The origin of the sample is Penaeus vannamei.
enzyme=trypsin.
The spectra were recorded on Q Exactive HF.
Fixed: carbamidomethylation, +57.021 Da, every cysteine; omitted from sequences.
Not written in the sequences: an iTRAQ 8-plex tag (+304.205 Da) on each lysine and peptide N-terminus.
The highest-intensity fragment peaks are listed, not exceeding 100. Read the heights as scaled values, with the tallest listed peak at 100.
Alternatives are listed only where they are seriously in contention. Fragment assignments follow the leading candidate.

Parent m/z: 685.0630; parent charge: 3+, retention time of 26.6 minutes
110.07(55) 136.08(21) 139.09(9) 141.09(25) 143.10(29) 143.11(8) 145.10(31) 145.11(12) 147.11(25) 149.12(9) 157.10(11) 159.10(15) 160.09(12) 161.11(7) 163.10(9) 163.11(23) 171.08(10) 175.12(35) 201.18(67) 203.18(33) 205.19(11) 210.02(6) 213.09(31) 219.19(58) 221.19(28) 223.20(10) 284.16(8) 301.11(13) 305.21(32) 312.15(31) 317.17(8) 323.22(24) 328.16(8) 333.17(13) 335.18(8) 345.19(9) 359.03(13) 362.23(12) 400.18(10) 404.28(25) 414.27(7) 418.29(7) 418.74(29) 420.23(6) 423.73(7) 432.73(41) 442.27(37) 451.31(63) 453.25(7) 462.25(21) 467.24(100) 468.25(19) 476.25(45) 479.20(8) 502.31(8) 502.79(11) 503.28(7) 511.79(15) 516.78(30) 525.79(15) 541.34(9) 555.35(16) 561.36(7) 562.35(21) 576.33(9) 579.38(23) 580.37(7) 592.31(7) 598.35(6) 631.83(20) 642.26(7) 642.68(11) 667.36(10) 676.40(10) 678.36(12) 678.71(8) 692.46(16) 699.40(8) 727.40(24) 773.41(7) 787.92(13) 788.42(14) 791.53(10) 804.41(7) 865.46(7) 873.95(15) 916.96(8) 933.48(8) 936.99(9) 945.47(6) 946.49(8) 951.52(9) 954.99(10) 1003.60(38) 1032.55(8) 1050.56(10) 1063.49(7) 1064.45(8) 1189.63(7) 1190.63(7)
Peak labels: 451.31 y1 +K | 579.38 y2 +Q | 692.46 y3 +I | 791.53 y4 +V | 1003.60 y6 +PD | 502.31 y6 2+ | 404.28 b1 +V | 541.34 b2 +H | 727.40 b4 +GE | 432.73 b5 2+ +H | 476.25 b6 2+ +S | 1050.56 b7 +V | 525.79 b7 2+ | 631.83 b9 2+ +PD | 562.35 y2-NH3 | 423.73 b5-H2O 2+ | 933.48 b6-H2O | 467.24 b6-H2O 2+ | 1032.55 b7-H2O | 516.78 b7-H2O 2+ | 699.40 a4 | 284.16 internal SVP | 312.15 internal VPD | 110.07 Imm-H
Possible identities:
  VHGEHSVPDVIQK (0.99)
Modified residues: only the fixed ones | Chemical formula: C77[13C]14H149N25[15N]2O26 | Error: +4.6 ppm | Explained intensity: 36% | Cleavages seen: 10 of 12 | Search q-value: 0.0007 | Source protein: threonine--tRNA ligase (C7M84_018032, A0A3R7QDG2) | Measured neutral mass: 2052.167 Da